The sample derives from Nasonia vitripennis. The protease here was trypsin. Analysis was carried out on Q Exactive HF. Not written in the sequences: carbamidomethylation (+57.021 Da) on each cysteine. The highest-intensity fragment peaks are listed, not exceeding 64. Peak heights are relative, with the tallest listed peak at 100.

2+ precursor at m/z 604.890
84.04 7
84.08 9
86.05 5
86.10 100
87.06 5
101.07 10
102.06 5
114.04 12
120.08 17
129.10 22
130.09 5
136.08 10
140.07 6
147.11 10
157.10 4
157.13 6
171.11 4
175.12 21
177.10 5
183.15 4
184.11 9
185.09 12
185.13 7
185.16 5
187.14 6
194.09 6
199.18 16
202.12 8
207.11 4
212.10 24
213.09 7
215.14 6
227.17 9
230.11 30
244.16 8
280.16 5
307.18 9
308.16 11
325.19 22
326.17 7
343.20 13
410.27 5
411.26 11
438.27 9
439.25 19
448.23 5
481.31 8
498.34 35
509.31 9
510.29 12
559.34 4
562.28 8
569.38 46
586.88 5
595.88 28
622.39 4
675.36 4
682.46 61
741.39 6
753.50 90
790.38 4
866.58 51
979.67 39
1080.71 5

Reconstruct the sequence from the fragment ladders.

The 2+ precursor ion, m/z 604.890, has neutral mass 1207.765 Da.

y ions: C-terminus first, starting mass water plus a proton (19.018):
y1 175.12: +156.10 = R
y(n) 498.34: +323.22 = a gap, left open
y(n) 569.38: +71.04 = A
y(n) 682.46: +113.08 = L/I
y(n) 753.50: +71.04 = A
y(n) 866.58: +113.08 = L/I
y(n) 979.67: +113.09 = L/I
y(n) 1080.71: +101.04 = T
Subtracting the last y ion from MH+: 128.06 = Q

Beginning at a proton (1.007), read the b ions from the N-terminus:
b2 230.11: +229.10 = maybe Q + T; order not shown
b3 343.20: +113.09 = L/I

These steps get as far as QTLLALA<gap 323.22>R, leaving the gaps open. Any L could be I.

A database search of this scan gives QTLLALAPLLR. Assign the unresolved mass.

323.22: PLL, 323.221 by calculation
Peptide mass: 1207.765 Da (calculated).

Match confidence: 0.99
Peak identities:
Imm-Q-NH3	84.04
Imm-L/I	86.10
a1	101.07
LA-CO internal	157.13
y1	175.12
LA internal	185.13
TL-CO internal	187.14
LL-CO internal	199.18
a2	202.12
b2-H2O	212.10
b2-NH3	213.09
TL internal	215.14
LL internal	227.17
b2	230.11
b3-H2O	325.19
b3-NH3	326.17
b3	343.20
b4-H2O	438.27
b4-NH3	439.25
y4-NH3	481.31
y4	498.34
b5-H2O	509.31
b5-NH3	510.29
y5	569.38
parent-H2O++	595.88
b6-H2O	622.39
y6	682.46
y7	753.50
y8	866.58
y9	979.67
y10	1080.71